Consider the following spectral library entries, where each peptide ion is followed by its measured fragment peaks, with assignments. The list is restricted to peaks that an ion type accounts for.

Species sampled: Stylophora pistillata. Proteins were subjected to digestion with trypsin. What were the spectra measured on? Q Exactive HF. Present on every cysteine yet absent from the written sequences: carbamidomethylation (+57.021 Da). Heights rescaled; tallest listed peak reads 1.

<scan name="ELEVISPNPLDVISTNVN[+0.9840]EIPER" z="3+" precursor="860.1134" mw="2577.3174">
<x>102.055 175.119 183.113 183.149 185.093 185.165 201.123 211.144 212.103 213.160 215.139 225.123 227.102 229.118 243.134 299.135 326.170 342.202 354.166 372.177 384.187 397.245 401.214 422.241 425.239 443.250 453.234 471.244 514.298 537.267 538.321 556.329 566.319 584.328 636.335 643.340 653.349 671.359 758.368 848.938 857.435 882.457 971.478 1072.525 1141.538 1142.536 1159.557 1207.617 1272.645 1306.695 1371.707 1486.732 1696.870</x>
<rel_int>0.100 0.227 0.043 0.032 0.024 0.034 0.045 0.025 0.163 0.028 0.274 0.170 0.031 0.127 0.253 0.041 0.339 0.121 0.363 0.458 0.109 0.029 1.000 0.039 0.213 0.086 0.257 0.416 0.285 0.227 0.087 0.078 0.074 0.207 0.104 0.245 0.038 0.164 0.399 0.046 0.210 0.105 0.248 0.318 0.027 0.048 0.854 0.036 0.314 0.047 0.113 0.133 0.044</rel_int>
<annotation>"a1" "y1" "IS-H2O internal" "PL-CO internal" "SP internal" "VI-CO internal" "IS internal" "PL internal" "PN internal" "VI internal" "a2" "b2-H2O" "PE internal" "EV internal" "b2" "SPN internal" "PLD internal" "LEV internal" "b3-H2O" "b3" "y3-NH3" "VISP internal" "y3" "PNPL internal" "PLDV internal" "a4" "b4-H2O" "b4" "y4" "PNPLD internal" "PLDVI internal" "a5" "b5-H2O" "b5" "PNPLDV internal" "y5" "b6-H2O" "b6" "y6" "y15^2+" "y7" "b8" "y8" "y9" "y10-H2O" "y10-NH3" "y10" "b11" "y11" "b12" "y12" "y13" "y15"</annotation>
</scan>
Probability: 99%

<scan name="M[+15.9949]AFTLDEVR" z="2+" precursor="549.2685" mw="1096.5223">
<x>112.087 120.081 155.081 158.092 175.119 191.084 219.079 257.160 274.187 302.149 366.146 403.230 517.266 518.258 540.749 631.340 732.387 879.454 950.491</x>
<rel_int>0.149 1.000 0.121 0.160 0.880 0.553 0.281 0.109 0.582 0.172 0.264 0.232 0.138 0.172 0.064 0.323 0.648 0.666 0.177</rel_int>
<annotation>"R-NH3 immonium" "F immonium" "b2-CH4SO" "y1-NH3" "y1" "a2" "b2" "y2-NH3" "y2" "b3-CH4SO" "b3" "y3" "parent-CH4SO^2+" "y4" "parent-NH3^2+" "y5" "y6" "y7" "y8"</annotation>
</scan>
Probability: 99%

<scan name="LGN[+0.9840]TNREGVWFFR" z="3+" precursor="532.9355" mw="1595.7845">
<x>120.081 143.118 158.092 159.091 171.112 175.119 216.097 286.139 305.160 319.656 322.187 452.228 469.255 548.787 605.809 647.818 655.334 656.332 704.842 705.334 713.845 733.349 733.846 742.355 811.423 843.392 914.467 922.454 940.464 942.463 1079.543</x>
<rel_int>0.120 0.084 0.020 0.100 0.080 0.147 0.014 0.013 0.058 0.056 0.055 0.028 0.140 0.074 0.019 0.014 0.200 0.329 0.032 0.066 0.308 0.062 0.153 1.000 0.043 0.046 0.041 0.012 0.059 0.034 0.014</rel_int>
<annotation>"F immonium" "a2" "y1-NH3" "W immonium" "b2" "y1" "TN internal" "b3" "y2-NH3" "y4-NH3^2+" "y2" "y3-NH3" "y3" "y8^2+" "y9^2+" "y10-NH3^2+" "y4" "y10^2+" "y11-H2O^2+" "y11-NH3^2+" "y11^2+" "y12-H2O^2+" "y12-NH3^2+" "y12^2+" "y6" "b8" "a9" "y7-H2O" "y7" "b9" "y8-NH3"</annotation>
</scan>
Probability: 99%